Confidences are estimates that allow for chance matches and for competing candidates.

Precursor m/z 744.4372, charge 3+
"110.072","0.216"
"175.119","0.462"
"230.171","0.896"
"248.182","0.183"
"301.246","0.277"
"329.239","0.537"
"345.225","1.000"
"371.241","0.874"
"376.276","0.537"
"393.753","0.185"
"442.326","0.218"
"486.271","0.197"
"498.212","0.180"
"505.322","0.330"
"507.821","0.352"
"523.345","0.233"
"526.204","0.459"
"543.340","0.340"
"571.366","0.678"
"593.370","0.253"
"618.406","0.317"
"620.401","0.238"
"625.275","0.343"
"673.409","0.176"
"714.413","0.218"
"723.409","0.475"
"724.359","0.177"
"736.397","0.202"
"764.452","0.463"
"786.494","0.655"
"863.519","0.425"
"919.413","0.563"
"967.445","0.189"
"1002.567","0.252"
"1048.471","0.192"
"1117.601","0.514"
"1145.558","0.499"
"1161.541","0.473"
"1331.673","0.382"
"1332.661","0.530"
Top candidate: (+229.16)-K(+229.16)VIEEQMEPALEK(+229.16)
Reliability: 95%
Next best: none in contention
Mods: a TMT 6/10/11-plex tag on the N-terminus, a TMT 6/10/11-plex tag on K1 and a TMT 6/10/11-plex tag on K13; Chemical formula: C91[13C]12H174N19[15N]3O29S; Error: +2.1 ppm; Explained intensity: 31%; Backbone bonds with an ion: 6 of 12; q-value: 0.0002; From protein: Leucine-rich PPR motif-containing protein, mitochondrial (Lrpprc, Q5SGE0); Organism: Rattus norvegicus; Observed mass: 2230.290 Da
Peak assignments: 376.276 (y1), 505.322 (y2), 618.406 (y3), 345.225 (y4^2), 786.494 (y5), 393.753 (y5^2), 593.370 (b6^2), 723.409 (b8^2), 714.413 (b8-H2O^2), 230.171 (cleaved tag)
Likely also present: (+229.16)-SGVSITIDDPVR, charge 2, m/z 744.42; its peaks: 175.119 (y1), 371.241 (y3), 486.271 (y4), 673.409 (b5), 1002.567 (b8), 1117.601 (b9)

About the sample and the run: Species: Rattus norvegicus. Sample details: material: adenohypophysis; multiplexed conditions: negative control and GnRH (gonadorelin) treated. Protein cleavage by trypsin. Instrument: Q Exactive HF; fragmentation: HCD.